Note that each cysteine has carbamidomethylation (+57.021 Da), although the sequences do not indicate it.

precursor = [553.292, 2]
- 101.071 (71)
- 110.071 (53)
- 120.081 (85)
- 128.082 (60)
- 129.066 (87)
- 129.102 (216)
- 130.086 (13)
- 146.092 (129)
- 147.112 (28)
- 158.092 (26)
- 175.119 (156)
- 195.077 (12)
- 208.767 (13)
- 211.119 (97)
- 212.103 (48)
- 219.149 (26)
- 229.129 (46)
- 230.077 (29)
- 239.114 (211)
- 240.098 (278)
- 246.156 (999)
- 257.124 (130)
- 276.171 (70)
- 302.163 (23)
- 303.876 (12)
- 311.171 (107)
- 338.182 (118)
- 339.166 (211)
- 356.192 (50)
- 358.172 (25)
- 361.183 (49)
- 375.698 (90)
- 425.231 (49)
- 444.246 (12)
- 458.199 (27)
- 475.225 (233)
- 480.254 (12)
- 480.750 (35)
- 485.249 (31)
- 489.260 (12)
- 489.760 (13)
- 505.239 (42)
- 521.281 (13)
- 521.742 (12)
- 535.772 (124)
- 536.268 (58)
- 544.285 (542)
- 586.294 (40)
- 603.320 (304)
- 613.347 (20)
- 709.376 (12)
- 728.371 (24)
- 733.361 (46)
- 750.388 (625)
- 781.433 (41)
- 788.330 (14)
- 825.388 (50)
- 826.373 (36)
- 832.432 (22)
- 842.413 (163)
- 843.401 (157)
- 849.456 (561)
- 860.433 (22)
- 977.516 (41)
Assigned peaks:
175.119,y1 +R
246.156,y2 +A
361.183,y3 +D
475.225,y4 +N
603.320,y5 +K
302.163,y5++
750.388,y6 +F
375.698,y6++
849.456,y7 +V
425.231,y7++
977.516,y8 +Q
489.260,y8++
257.124,b2 +QQ
356.192,b3 +V
860.433,b7
158.092,y1-NH3
458.199,y4-NH3
586.294,y5-NH3
733.361,y6-NH3
832.432,y7-NH3
480.254,y8-H2O++
480.750,y8-NH3++
239.114,b2-H2O
240.098,b2-NH3
338.182,b3-H2O
339.166,b3-NH3
485.249,b4-H2O
613.347,b5-H2O
728.371,b6-NH3
842.413,b7-H2O
843.401,b7-NH3
101.071,a1
229.129,a2
544.285,p-H2O++
230.077,internal-ND
276.171,internal-FK
358.172,internal-KND
505.239,internal-FKND
120.081,immonium F
489.760,y8++ isotope
Proposed sequence: QQVFKNDAR
Probability: 99%
Mods: none
Formula: C47H76N16O15
Explained intensity: 82%
Cleavages seen: 8 of 8
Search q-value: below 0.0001
Protein: Complex III assembly factor LYRM7 (LYRM7, Q5U5X0)
Protein positions: 19-27
Protein's organism: Homo sapiens

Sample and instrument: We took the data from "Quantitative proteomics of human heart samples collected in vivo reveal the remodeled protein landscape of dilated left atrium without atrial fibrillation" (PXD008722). The origin of the sample is Homo sapiens. Sample conditions: material: right atrium biopsy; clinical group: mitral valve regurgitation; fraction: 6. The sample was digested using trypsin. Mass spectrometer Q Exactive, fragmentation HCD.